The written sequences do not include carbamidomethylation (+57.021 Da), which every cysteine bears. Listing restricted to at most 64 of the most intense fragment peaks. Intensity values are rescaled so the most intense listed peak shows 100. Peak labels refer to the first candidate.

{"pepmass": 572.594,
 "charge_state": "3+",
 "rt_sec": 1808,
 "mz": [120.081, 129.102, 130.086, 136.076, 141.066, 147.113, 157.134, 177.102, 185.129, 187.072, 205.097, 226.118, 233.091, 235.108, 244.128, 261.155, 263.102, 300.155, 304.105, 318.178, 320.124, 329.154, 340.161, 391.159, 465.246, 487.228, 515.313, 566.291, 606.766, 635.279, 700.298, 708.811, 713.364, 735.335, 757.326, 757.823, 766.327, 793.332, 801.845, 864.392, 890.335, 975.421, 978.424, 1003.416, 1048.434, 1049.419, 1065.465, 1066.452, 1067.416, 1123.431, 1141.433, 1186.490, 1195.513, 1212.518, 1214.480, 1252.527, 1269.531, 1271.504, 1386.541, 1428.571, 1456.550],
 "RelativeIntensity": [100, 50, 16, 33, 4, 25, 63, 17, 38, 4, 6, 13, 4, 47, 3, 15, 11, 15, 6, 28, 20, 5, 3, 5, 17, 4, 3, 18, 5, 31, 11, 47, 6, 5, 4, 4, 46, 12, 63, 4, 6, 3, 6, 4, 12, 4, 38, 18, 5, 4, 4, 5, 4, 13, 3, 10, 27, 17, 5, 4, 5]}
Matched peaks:
120.081 → imm(F)
801.845 → y14++
157.134 → a2
129.102 → y1-H2O
235.108 → FS internal
708.811 → y12++
766.327 → y13++
1065.465 → y9
185.129 → b2
635.279 → y11++
318.178 → y3
1269.531 → y11
147.113 → y1
320.124 → DFG internal
566.291 → y5
177.102 → FG-CO internal
465.246 → y4
130.086 → y1-NH3
300.155 → b3
261.155 → y2
1212.518 → y10
793.332 → y14-NH3++
1048.434 → y9-NH3
263.102 → DF internal
700.298 → y12-NH3++
1252.527 → y11-NH3
978.424 → y8
713.364 → y6
205.097 → FG internal
391.159 → ADFG internal
606.766 → y10++
757.823 → y13-NH3++
1003.416 → b9
187.072 → AD internal
757.326 → y13-H2O++
1195.513 → y10-NH3
864.392 → y7
975.421 → a9
244.128 → y2-NH3
Top hit: IADFGFSNEFTFGNK with a sodium ion in place of a proton (+21.982 Da); the site is not settled
Assignment confidence: fairly confident, 90%
Other possibilities: -
Protein: Serine/threonine-protein kinase MARK2 (MARK2, Q7KZI7) | Residues: 191-205 | Precursor neutral mass: 1714.760 Da

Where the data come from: The biological material was derived from Homo sapiens. MARK2-KR immunoprecipitated from transfected 293A cells, SDS-PAGE, band excised, reduced, alkylated, in-gel trypsin digested, C18 desalted; Easy nLC 1200, PepMap C18 25 cm, 60 min gradient, Q Exactive HF DDA top15 HCD; Proteome Discoverer search with phospho and acetyl variable modifications. Conditions of this sample: strain: 293A; material: immunopurified MARK2 gel band from transfected cells; genotype: MARK2-K82R (kinase inactive) overexpression. The protein sample was treated with trypsin for digestion. Instrument = Q Exactive HF; fragmentation = HCD.